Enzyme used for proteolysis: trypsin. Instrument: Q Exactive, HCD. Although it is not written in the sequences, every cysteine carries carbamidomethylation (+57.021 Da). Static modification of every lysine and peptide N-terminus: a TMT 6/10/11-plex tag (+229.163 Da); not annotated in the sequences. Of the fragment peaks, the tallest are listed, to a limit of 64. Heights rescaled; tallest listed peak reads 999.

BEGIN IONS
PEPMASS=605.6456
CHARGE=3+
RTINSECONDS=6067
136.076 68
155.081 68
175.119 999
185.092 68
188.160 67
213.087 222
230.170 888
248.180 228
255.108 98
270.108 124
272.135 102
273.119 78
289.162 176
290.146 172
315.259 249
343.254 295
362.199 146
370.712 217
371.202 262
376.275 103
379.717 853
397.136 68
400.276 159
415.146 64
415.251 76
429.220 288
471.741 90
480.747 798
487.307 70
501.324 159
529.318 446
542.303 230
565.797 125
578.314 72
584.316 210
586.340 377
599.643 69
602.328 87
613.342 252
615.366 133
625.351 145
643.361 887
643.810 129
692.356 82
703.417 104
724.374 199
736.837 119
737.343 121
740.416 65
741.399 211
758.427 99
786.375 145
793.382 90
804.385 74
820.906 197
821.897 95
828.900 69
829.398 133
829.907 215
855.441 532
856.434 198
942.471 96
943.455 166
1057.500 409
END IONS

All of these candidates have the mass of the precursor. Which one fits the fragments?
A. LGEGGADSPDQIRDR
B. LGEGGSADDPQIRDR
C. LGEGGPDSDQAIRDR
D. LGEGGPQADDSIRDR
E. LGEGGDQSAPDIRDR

It's C: LGEGGPDSDQAIRDR. b and y ions matched: 10 for A, 10 for B, 17 for C, 11 for D and 10 for E.

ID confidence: 0.99
Peaks accounted for:
155.081	internal-GP
175.119	y1
185.092	internal-PD-CO
213.087	internal-PD
230.170	tag ion
270.108	internal-GPD
272.135	y2-H2O
273.119	y2-NH3
290.146	y2
315.259	a1
343.254	b1
370.712	y6-H2O²⁺
371.202	y6-NH3²⁺
379.717	y6²⁺
400.276	b2
415.146	internal-PDSD
429.220	y3-NH3
471.741	y8-H2O²⁺
480.747	y8²⁺
501.324	a3
529.318	b3
542.303	y4-NH3
586.340	b4
599.643	parent-H2O³⁺
613.342	y5-NH3
615.366	a5
625.351	b5-H2O
643.361	b5
643.810	y12²⁺
736.837	y14²⁺
737.343	y14²⁺ M+1
740.416	b6
741.399	y6-NH3
758.427	y6
820.906	b14²⁺
855.441	b7
856.434	y7-NH3
942.471	b8
943.455	y8-NH3
1057.500	b9